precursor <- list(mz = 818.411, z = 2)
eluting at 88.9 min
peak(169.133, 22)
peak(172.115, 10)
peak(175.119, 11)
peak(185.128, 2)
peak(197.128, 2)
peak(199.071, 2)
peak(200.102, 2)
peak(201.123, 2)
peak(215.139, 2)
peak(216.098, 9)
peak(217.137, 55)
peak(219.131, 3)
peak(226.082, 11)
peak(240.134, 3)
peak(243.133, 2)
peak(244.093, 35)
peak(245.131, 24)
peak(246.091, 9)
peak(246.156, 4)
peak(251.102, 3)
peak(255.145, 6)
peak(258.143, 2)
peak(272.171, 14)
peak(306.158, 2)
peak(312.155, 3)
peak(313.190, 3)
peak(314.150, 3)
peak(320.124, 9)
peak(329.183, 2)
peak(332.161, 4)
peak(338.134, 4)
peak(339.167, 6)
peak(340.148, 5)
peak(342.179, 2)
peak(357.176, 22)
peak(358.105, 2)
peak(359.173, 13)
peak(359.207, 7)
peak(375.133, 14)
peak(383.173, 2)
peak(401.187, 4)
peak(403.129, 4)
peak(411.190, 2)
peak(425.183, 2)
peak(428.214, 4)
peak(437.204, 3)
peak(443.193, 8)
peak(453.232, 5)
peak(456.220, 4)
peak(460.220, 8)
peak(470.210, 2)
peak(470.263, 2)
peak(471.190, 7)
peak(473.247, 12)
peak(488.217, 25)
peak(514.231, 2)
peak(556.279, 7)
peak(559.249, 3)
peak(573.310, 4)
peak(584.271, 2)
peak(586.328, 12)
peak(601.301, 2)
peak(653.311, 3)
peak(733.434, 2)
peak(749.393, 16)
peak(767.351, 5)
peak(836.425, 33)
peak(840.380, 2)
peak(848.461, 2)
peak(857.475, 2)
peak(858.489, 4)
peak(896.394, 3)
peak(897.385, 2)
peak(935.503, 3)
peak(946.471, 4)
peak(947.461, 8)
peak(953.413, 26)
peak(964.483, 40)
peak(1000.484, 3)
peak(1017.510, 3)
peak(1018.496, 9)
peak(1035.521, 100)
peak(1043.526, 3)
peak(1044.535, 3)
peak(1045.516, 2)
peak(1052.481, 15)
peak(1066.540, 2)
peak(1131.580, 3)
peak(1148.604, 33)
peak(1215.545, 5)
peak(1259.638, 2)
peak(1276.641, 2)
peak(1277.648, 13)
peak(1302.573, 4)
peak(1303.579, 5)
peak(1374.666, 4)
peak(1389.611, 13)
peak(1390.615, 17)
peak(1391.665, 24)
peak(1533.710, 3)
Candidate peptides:
1) LMNEIAQSYLNSPR (99%)
PTMs: none
Share of listed intensity explained: 68%
Backbone bonds with an ion: 12 of 13
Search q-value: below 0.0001
Order taken from the database: L1-M2
Marked peaks:
- 175.12: y1+
- 185.13: int IA
- 200.10: int AQ
- 215.14: int EI-CO
- 216.10: int QS
- 217.14: a2+
- 226.08: int NE-H2O
- 243.13: int EI
- 244.09: int NE
- 245.13: b2+
- 246.09: int MN
- 251.10: int SY
- 255.15: y2-NH3+
- 272.17: y2+
- 339.17: int NEI-H2O
- 342.18: y3-NH3+
- 357.18: int NEI
- 359.17: b3+
- 359.21: y3+
- 375.13: int MNE
- 428.21: int NEIA
- 456.22: y4-NH3+
- 460.22: a4+
- 470.21: b4-H2O+
- 471.19: b4-NH3+
- 473.25: y4+
- 488.22: b4+
- 573.31: a5+
- 584.27: b5-NH3+
- 586.33: y5+
- 601.30: b5+
- 749.39: y6+
- 836.43: y7+
- 946.47: y8-H2O+
- 947.46: y8-NH3+
- 964.48: y8+
- 1017.51: y9-H2O+
- 1018.50: y9-NH3+
- 1035.52: y9+
- 1131.58: y10-NH3+
- 1148.60: y10+
- 1259.64: y11-H2O+
- 1277.65: y11+
- 1374.67: y12-NH3+
Probably mixed in: MISSYVGENAEFMR (2+, m/z 817.37): y2+ 306.16, b3+ 332.16, y5+ 653.31, y6+ 767.35, y7+ 896.39, y8+ 953.41, y9+ 1052.48, y10+ 1215.55, y11+ 1302.57, y12+ 1389.61

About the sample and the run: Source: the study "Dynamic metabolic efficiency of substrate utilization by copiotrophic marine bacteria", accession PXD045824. Organisms in this study: Alteromonas macleodii and Ruegeria pomeroyi DSS-3. Peptides were generated by digestion with trypsin. Run on Orbitrap Fusion.